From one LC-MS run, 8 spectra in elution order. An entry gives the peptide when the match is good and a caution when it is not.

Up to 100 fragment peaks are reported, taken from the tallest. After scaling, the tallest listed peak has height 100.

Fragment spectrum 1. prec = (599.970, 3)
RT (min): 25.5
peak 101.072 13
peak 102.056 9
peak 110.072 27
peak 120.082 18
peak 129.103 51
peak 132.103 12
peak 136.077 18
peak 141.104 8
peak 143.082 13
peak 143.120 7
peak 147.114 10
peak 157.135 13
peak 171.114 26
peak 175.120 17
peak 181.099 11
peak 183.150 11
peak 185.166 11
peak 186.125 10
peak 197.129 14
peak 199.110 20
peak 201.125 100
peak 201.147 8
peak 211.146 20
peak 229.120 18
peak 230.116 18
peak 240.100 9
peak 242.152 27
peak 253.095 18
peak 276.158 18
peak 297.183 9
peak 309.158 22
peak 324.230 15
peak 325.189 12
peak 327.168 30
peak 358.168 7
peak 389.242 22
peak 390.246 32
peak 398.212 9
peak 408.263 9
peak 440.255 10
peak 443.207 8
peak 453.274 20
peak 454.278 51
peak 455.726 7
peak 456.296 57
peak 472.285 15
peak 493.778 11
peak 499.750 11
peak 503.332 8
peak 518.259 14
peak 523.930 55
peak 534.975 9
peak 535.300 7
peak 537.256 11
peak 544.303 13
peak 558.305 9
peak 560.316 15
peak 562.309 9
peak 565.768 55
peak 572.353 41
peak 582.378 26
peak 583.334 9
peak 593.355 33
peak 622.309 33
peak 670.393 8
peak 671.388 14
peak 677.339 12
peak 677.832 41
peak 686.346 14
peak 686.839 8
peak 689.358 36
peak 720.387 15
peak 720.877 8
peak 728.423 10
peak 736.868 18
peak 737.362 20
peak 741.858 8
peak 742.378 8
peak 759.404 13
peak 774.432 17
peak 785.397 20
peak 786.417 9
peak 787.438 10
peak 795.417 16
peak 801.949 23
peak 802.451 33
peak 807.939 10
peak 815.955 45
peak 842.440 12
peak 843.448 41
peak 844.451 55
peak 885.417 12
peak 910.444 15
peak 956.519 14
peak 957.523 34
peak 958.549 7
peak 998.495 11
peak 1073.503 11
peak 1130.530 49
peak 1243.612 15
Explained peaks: 175.120 -> y1 +R, 456.296 -> y4 +PLA, 593.355 -> y5 +H, 297.183 -> y5^2+, 795.417 -> y7 +SD, 398.212 -> y7^2+, 910.444 -> y8 +D, 455.726 -> y8^2+, 1073.503 -> y9 +Y, 537.256 -> y9^2+, 1130.530 -> y10 +G, 565.768 -> y10^2+, 1243.612 -> y11 +I, 622.309 -> y11^2+, 686.346 -> y12^2+ +Q, 736.868 -> y13^2+ +T, 785.397 -> y14^2+ +P, 523.930 -> y14^3+, 229.120 -> b2 +DL, 677.339 -> y12-H2O^2+, 677.832 -> y12-NH3^2+, 201.125 -> a2, 309.158 -> int PTQ-H2O, 327.168 -> int PTQ, 440.255 -> int LPTQ, 101.072 -> imm Q, 110.072 -> imm H, 136.077 -> imm Y
Top candidate: DLPTQIGYDSDHPLAR (0.99)

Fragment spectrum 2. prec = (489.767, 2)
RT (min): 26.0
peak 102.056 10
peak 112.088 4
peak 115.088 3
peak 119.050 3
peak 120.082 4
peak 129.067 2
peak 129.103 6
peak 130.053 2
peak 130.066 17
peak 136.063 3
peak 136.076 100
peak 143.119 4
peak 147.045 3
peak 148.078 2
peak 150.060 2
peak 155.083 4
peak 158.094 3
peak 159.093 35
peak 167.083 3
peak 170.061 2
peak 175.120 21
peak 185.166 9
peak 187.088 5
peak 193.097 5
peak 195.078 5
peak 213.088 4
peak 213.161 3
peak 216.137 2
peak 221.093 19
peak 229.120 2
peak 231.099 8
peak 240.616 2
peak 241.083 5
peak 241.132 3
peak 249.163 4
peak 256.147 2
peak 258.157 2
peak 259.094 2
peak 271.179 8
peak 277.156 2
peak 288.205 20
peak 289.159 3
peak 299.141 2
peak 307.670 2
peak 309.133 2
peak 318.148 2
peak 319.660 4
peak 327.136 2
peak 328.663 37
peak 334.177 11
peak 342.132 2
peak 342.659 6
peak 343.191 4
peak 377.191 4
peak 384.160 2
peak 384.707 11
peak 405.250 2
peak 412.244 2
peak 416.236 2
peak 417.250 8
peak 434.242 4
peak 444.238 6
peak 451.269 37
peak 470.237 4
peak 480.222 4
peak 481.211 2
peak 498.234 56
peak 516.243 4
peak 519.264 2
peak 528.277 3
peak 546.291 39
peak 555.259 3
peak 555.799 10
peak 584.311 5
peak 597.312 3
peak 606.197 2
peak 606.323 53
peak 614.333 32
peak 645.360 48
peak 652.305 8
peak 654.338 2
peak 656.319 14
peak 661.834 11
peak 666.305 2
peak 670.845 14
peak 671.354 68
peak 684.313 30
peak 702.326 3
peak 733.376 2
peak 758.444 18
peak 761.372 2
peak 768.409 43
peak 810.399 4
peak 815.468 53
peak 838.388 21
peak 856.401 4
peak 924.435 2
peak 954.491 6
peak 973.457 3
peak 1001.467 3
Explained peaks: 175.120 -> y1 +R, 288.205 -> y2 +L, 417.250 -> y3 +E, 546.291 -> y4 +E, 645.360 -> y5 +V, 758.444 -> y6 +L, 815.468 -> y7 +G, 221.093 -> b2 +YG, 334.177 -> b3 +L, 158.094 -> y1-NH3, 271.179 -> y2-NH3, 528.277 -> y4-H2O, 193.097 -> a2, 102.056 -> imm E, 112.088 -> imm R-NH3, 136.076 -> imm Y
Top candidate: YGLVEELR (0.99)

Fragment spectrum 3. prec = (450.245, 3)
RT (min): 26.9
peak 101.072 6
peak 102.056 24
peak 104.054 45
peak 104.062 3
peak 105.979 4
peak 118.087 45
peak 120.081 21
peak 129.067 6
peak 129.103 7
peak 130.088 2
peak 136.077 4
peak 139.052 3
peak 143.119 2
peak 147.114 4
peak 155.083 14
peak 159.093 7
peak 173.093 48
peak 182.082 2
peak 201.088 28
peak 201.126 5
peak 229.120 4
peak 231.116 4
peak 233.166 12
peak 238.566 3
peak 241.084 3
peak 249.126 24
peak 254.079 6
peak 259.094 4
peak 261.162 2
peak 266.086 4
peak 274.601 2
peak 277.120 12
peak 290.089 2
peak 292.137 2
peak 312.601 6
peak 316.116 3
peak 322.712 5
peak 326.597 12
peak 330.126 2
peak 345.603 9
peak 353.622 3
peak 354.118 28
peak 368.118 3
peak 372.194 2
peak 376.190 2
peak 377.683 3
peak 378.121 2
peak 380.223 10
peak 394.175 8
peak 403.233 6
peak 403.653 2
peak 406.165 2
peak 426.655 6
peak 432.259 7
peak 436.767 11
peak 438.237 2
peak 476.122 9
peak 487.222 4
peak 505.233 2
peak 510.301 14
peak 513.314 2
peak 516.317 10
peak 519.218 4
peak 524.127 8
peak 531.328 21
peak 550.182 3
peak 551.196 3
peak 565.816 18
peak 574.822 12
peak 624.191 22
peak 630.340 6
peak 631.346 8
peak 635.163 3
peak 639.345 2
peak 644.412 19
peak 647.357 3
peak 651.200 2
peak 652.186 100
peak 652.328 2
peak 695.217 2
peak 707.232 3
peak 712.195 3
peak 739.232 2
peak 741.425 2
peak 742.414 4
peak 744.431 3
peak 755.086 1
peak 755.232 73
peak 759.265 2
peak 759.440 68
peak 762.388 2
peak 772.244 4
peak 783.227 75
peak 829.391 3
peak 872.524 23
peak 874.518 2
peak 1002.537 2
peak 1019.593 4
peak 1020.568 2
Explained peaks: 147.114 -> y1 +K, 432.259 -> y3 +RE, 531.328 -> y4 +V, 644.412 -> y5 +I, 322.712 -> y5^2+, 759.440 -> y6 +D, 380.223 -> y6^2+, 872.524 -> y7 +I, 436.767 -> y7^2+, 1019.593 -> y8 +F, 510.301 -> y8^2+, 574.822 -> y9^2+ +E, 639.345 -> y10^2+ +E, 201.088 -> b2 +AE, 129.103 -> y1-H2O, 130.088 -> y1-NH3, 513.314 -> y4-H2O, 741.425 -> y6-H2O, 742.414 -> y6-NH3, 565.816 -> y9-H2O^2+, 630.340 -> y10-H2O^2+, 173.093 -> a2, 376.190 -> int FID, 406.165 -> int EEF, 505.233 -> int EFID, 102.056 -> imm E, 120.081 -> imm F
Top candidate: AEEFIDIVREK (0.99)

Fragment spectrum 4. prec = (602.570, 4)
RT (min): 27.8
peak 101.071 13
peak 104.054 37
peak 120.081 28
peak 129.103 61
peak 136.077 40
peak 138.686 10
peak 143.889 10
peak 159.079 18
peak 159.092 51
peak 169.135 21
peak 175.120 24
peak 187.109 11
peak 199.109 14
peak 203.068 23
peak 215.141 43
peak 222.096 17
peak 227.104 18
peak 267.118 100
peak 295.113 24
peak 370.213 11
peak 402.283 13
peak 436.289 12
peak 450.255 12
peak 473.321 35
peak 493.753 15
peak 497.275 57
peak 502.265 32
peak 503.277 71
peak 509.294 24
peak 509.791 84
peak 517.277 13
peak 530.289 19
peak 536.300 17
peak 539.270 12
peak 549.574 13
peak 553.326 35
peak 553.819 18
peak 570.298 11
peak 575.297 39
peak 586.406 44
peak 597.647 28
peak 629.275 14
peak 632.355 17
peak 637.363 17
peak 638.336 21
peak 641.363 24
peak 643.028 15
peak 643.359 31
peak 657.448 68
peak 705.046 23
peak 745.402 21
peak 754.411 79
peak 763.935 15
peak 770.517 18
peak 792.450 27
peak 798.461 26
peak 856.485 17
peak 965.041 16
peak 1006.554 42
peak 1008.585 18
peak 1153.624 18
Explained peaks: 175.120 -> y1 +R, 402.283 -> y3 +VK, 473.321 -> y4 +A, 586.406 -> y5 +L, 657.448 -> y6 +A, 770.517 -> y7 +I, 436.289 -> y8^2+ +T, 763.935 -> y14^2+, 792.450 -> y15^2+ +G, 856.485 -> y16^2+ +K, 643.028 -> y18^3+ +SQ, 705.046 -> y19^3+ +W, 295.113 -> b2 +MY, 539.270 -> b9^2+, 267.118 -> a2, 101.071 -> imm Q, 104.054 -> imm M, 136.077 -> imm Y, 159.092 -> imm W, 643.359 -> y18^3+ 13C
Top candidate: MYWSQKGPVNTN(+0.98)ETIALAVKR (0.55); alternatively MYWSQKGPVN(+0.98)TNETIALAVKR (0.40)
These differ only in where the modification sits.

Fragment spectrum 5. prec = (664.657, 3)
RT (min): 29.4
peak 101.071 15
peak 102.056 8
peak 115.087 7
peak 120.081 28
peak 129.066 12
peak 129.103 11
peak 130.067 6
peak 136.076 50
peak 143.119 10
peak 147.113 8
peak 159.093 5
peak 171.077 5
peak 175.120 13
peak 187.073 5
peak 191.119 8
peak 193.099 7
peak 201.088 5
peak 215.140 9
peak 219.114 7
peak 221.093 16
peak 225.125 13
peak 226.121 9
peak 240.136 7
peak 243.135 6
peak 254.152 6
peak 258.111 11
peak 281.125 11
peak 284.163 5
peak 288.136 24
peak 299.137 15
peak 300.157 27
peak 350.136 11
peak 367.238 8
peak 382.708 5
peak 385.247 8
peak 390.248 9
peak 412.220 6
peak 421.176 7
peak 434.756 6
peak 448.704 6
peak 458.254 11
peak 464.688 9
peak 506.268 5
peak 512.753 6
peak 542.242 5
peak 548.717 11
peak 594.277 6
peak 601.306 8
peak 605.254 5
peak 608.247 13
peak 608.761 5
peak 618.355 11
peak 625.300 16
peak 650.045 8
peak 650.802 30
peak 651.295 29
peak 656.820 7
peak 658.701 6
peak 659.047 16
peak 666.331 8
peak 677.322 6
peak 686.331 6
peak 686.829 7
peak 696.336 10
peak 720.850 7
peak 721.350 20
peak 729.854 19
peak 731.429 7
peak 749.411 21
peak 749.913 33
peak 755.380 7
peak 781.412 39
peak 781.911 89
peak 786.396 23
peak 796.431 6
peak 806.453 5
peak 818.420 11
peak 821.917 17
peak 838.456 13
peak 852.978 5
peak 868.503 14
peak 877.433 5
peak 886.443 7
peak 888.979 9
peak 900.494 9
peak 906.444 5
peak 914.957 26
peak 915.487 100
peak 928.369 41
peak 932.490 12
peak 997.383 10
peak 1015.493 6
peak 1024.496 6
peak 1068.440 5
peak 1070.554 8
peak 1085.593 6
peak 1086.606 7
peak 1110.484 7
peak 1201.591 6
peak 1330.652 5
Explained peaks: 175.120 -> y1 +R, 390.248 -> y3 +KS, 618.355 -> y5 +LD, 731.429 -> y6 +I, 868.503 -> y7 +H, 434.756 -> y7^2+, 1070.554 -> y9 +SD, 1201.591 -> y10 +M, 601.306 -> y10^2+, 1330.652 -> y11 +E, 729.854 -> y12^2+ +Q, 786.396 -> y13^2+ +L, 821.917 -> y14^2+ +A, 886.443 -> y15^2+ +E, 914.957 -> y16^2+ +G, 221.093 -> b2 +YG, 350.136 -> b3 +E, 421.176 -> b4 +A, 656.820 -> y11-H2O^2+, 720.850 -> y12-H2O^2+, 721.350 -> y12-NH3^2+, 877.433 -> y15-H2O^2+, 906.444 -> y16-NH3^2+, 193.099 -> a2, 258.111 -> int GEA, 101.071 -> imm Q, 102.056 -> imm E, 136.076 -> imm Y
Top candidate: YGEALQEMSDHILDKSR (0.99)

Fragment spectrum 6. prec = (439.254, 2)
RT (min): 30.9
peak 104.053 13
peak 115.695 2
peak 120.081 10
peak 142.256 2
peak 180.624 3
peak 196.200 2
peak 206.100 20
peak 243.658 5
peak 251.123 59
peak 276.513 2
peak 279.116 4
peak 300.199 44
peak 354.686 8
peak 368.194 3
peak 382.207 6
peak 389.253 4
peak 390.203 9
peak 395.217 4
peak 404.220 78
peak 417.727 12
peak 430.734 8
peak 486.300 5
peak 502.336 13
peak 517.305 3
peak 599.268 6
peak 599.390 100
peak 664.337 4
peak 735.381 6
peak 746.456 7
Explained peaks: 389.253 -> y3 +RTL, 502.336 -> y4 +L, 599.390 -> y5 +P, 300.199 -> y5^2+, 746.456 -> y6 +F, 279.116 -> b2 +MF, 251.123 -> a2, 430.734 -> precursor-NH3^2+, 104.053 -> imm M, 120.081 -> imm F
Top candidate: MFPLRTL (0.95)

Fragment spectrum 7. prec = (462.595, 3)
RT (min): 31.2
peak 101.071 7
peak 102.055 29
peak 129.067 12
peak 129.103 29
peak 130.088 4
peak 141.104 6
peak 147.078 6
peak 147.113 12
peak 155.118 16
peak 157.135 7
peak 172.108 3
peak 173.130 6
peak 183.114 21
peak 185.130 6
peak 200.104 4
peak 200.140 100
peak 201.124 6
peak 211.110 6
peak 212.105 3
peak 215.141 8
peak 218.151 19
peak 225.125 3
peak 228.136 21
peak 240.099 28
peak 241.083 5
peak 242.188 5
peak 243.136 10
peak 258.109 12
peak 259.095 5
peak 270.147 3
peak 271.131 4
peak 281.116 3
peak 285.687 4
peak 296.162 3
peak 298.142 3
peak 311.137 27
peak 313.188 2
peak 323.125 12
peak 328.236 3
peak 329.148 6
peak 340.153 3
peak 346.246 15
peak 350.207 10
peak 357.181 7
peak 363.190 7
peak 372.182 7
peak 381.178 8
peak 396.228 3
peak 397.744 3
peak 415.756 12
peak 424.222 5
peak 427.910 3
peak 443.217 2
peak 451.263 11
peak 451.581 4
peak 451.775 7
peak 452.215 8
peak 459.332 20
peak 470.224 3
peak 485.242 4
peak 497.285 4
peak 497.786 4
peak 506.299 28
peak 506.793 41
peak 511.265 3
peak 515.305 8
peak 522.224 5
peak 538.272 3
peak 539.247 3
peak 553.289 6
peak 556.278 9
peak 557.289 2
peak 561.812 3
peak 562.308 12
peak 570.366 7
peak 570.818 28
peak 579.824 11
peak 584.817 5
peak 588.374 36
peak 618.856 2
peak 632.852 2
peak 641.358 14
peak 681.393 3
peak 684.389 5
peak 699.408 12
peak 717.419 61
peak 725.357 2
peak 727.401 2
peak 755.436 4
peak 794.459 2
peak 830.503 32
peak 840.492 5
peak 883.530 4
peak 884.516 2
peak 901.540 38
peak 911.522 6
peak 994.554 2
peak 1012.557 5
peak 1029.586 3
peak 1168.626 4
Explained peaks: 147.113 -> y1 +K, 218.151 -> y2 +A, 346.246 -> y3 +K, 459.332 -> y4 +L, 588.374 -> y5 +E, 717.419 -> y6 +E, 830.503 -> y7 +L, 415.756 -> y7^2+, 901.540 -> y8 +A, 515.305 -> y9^2+ +Q, 579.824 -> y10^2+ +E, 228.136 -> b2 +NL, 357.181 -> b3 +E, 485.242 -> b4 +Q, 556.278 -> b5 +A, 1168.626 -> b10, 584.817 -> b10^2+, 129.103 -> y1-H2O, 130.088 -> y1-NH3, 201.124 -> y2-NH3, 328.236 -> y3-H2O, 570.366 -> y5-H2O, 285.687 -> y5-H2O^2+, 699.408 -> y6-H2O, 350.207 -> y6-H2O^2+, 883.530 -> y8-H2O, 884.516 -> y8-NH3, 506.299 -> y9-H2O^2+, 506.793 -> y9-NH3^2+, 570.818 -> y10-H2O^2+, 211.110 -> b2-NH3, 340.153 -> b3-NH3, 539.247 -> b5-NH3, 200.140 -> a2, 157.135 -> int AL-CO, 172.108 -> int QA-CO, 185.130 -> int AL, 200.104 -> int QA, 215.141 -> int LE-CO, 225.125 -> int LE-H2O, 240.099 -> int EQ-H2O, 241.083 -> int EE-H2O, 242.188 -> int LK, 243.136 -> int LE, 258.109 -> int EQ, 259.095 -> int EE, 311.137 -> int EQA-H2O, 313.188 -> int QAL, 329.148 -> int EQA, 443.217 -> int ALEE, 101.071 -> imm Q, 102.055 -> imm E
Top candidate: NLEQALEELKAK (0.99)

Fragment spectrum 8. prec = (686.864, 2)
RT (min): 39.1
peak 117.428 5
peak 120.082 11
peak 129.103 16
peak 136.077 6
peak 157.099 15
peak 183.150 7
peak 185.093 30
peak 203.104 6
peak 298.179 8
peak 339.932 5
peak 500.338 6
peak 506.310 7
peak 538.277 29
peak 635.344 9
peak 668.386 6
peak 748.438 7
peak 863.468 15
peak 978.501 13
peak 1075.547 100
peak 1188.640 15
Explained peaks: 506.310 -> y4, 748.438 -> y6 +LE, 863.468 -> y7 +D, 978.501 -> y8 +D, 1075.547 -> y9 +P, 538.277 -> y9^2+, 1188.640 -> y10 +L, 185.093 -> b2 +SP, 298.179 -> b3 +L, 157.099 -> a2, 120.082 -> imm F
Top candidate: SPLPDDLEFARL (0.99)

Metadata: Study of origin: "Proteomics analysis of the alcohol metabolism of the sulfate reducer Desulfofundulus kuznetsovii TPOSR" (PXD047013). Species sampled: Desulfofundulus sp. TPOSR. Recorded for this sample: strain: TPOSR (DSM 110707); genome: GCF_011393055.1; material: cells; time: mid-exponential phase. The proteins underwent trypsin digestion. The fragmentation method was HCD, and the measurements were made on Orbitrap Exploris 480.